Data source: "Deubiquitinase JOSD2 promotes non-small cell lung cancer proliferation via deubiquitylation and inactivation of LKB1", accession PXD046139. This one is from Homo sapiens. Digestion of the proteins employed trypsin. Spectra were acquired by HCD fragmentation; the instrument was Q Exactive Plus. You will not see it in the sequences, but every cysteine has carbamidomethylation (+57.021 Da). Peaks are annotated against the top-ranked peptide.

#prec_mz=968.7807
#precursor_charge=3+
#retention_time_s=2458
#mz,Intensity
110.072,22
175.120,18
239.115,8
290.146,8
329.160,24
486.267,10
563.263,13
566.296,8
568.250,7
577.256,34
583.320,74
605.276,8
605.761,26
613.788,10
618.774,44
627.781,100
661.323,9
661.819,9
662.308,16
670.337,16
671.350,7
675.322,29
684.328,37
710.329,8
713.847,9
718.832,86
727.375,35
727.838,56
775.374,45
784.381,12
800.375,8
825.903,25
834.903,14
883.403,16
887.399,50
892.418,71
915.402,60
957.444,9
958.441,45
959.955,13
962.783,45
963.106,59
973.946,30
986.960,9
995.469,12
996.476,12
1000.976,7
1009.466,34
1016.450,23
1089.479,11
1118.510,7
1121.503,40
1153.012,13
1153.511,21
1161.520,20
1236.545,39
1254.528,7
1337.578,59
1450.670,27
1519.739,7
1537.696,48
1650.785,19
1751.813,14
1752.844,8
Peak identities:
175.120 → y1
290.146 → y2
486.267 → y4
583.320 → y5
727.375 → y7
887.399 → y8
958.441 → y9
1121.503 → y10
1236.545 → y11
618.774 → y11++
1337.578 → y12
1450.670 → y13
1537.696 → y14
1650.785 → y15
825.903 → y15++
1751.813 → y16
995.469 → y18++
329.160 → b3
800.375 → b7
915.402 → b8
1016.450 → b9
1153.511 → b10
577.256 → b10++
627.781 → b11++
684.328 → b12++
727.838 → b13++
784.381 → b14++
834.903 → b15++
892.418 → b16++
973.946 → b17++
1009.466 → b18++
1089.479 → b19++
1161.520 → b21++
566.296 → y5-NH3
986.960 → y18-NH3++
568.250 → b10-H2O++
675.322 → b12-H2O++
718.832 → b13-H2O++
775.374 → b14-H2O++
883.403 → b16-H2O++
1153.012 → b21-NH3++
962.783 → precursor-H2O+++
963.106 → precursor-NH3+++
239.115 → internal TH
110.072 → immonium H
Putative peptide: RGDCPTLDTHTLSLTDYACGSPPVDR 0.99
Mods: only the fixed ones
Intensity explained: 88%
Cleavages seen: 18 of 25
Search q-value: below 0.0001
Protein's organism: Homo sapiens